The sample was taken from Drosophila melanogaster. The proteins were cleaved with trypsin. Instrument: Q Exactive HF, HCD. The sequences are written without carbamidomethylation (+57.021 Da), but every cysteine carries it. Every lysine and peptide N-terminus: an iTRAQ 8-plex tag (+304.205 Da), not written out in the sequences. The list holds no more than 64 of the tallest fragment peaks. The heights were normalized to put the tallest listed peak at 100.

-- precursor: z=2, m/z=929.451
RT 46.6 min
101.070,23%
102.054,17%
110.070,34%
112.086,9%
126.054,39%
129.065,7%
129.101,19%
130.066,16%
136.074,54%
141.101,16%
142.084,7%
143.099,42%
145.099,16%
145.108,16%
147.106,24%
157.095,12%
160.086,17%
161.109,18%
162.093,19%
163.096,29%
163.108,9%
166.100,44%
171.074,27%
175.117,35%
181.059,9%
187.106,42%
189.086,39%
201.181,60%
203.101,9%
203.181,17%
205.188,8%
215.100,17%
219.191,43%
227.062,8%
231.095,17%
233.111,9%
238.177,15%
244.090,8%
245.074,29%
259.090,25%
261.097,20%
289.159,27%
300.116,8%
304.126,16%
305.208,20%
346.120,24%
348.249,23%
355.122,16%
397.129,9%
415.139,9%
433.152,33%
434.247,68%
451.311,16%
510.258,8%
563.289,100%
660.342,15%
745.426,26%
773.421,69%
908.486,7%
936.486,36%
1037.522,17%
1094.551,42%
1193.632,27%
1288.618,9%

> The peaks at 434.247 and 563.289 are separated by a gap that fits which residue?
The separation is 129.042, consistent with glutamate (E) at residue mass 129.043.

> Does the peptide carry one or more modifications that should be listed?
No, none.

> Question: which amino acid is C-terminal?
The residue is aspartate (D).

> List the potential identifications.
#1 EEPIYTGVSTEDVD [very high, 99%]

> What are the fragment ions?
immonium E at 102.05 | immonium Y at 136.07 | y(2)-H2O at 215.10 | y(2) at 233.11 | whole tag at 305.21 | internal TED at 346.12 | internal STED at 433.15 | b(1) at 434.25 | b(2) at 563.29 | b(3) at 660.34 | a(4) at 745.43 | b(4) at 773.42 | a(5) at 908.49 | b(5) at 936.49 | b(6) at 1037.52 | b(7) at 1094.55 | b(8) at 1193.63